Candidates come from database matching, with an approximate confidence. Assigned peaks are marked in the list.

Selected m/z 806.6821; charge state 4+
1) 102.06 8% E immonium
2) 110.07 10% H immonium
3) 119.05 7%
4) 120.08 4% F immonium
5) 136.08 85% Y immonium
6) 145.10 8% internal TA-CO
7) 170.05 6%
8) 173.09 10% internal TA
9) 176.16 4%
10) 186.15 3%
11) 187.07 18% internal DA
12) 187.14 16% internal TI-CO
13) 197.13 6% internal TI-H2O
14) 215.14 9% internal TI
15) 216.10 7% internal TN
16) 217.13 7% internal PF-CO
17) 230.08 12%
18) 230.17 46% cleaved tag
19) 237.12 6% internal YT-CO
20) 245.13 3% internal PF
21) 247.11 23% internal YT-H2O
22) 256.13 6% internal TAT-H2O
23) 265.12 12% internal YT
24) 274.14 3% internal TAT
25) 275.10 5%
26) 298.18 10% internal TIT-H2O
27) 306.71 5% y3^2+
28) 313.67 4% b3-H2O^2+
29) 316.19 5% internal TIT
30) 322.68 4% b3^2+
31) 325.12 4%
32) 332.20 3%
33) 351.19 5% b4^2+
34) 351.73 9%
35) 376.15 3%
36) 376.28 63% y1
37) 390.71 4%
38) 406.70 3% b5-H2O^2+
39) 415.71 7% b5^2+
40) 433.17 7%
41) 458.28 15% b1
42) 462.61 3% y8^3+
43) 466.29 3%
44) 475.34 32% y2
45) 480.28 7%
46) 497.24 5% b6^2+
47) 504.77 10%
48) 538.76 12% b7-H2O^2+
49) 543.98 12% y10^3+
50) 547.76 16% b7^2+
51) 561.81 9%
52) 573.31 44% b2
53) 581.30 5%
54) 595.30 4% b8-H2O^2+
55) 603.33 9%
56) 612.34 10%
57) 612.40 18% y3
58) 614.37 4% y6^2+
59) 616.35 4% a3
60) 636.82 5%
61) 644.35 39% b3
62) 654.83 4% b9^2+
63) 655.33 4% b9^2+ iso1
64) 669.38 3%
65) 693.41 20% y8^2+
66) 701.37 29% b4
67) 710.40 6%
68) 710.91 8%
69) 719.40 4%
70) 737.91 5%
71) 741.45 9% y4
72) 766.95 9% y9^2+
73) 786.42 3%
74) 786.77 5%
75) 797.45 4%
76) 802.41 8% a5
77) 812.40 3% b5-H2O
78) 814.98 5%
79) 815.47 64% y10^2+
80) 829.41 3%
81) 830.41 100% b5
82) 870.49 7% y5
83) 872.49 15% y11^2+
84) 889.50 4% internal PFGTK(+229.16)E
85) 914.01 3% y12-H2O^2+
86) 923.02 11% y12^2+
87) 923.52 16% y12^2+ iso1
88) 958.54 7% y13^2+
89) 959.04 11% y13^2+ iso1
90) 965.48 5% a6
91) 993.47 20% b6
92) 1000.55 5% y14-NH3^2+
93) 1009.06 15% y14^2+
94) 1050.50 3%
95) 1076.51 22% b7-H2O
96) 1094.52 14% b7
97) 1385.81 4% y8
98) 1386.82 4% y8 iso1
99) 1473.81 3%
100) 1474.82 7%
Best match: (+229.16)-K(+100.02)DAGEYTITATNPFGTK(+229.16)EEHVK(+229.16) [90%]
PTMs: a TMT 6/10/11-plex tag on the N-terminus, succinylation on K1, a TMT 6/10/11-plex tag on K17 and a TMT 6/10/11-plex tag on K22; Chemical formula: C135[13C]12H230N31[15N]3O46; Calculated mass: 3222.7017 Da; Precursor error: -0.7 ppm; Matched intensity: 85%; Backbone bonds with an ion: 20 of 21; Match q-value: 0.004; Organism: Mus musculus; Measured neutral mass: 3222.699 Da

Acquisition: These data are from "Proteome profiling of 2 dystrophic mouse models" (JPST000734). The biological material was derived from Mus musculus. Recorded for this sample: strain: C57BL/6 background; material: tibialis anterior muscle; health: mixed: healthy and Duchenne muscular dystrophy models; time: 16 weeks of age; multiplexed genotypes: wild type, mdx, mdx52 (3 mice each); fraction: IEF fraction 55. Proteins were digested with trypsin. The mass spectrometer used was Q Exactive, with HCD as the fragmentation method.